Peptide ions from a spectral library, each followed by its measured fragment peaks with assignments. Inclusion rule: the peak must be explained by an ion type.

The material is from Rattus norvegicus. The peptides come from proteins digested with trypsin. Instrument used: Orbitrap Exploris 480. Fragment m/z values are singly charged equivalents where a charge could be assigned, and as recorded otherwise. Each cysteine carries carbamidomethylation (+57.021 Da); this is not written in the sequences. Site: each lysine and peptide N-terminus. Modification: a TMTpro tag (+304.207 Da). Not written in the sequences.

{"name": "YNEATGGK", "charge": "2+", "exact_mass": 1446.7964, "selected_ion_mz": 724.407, "peakList": [[1447.801, 100, "prec"], [565.361, 26, "y3"], [666.410, 23, "y4"], [980.532, 21, "y7"], [468.277, 18, "b1"], [305.214, 17, "tag ion"], [782.398, 16, "b4"], [711.364, 16, "b3"], [737.445, 15, "y5"], [451.318, 11, "y1"], [508.340, 11, "y2"], [582.320, 9, "b2"], [883.444, 6, "b5"], [440.282, 5, "a1"], [866.491, 4, "y6"], [997.488, 4, "b7"], [754.408, 4, "a4"], [136.076, 4, "immonium Y"]]}
Reliability: high, 99%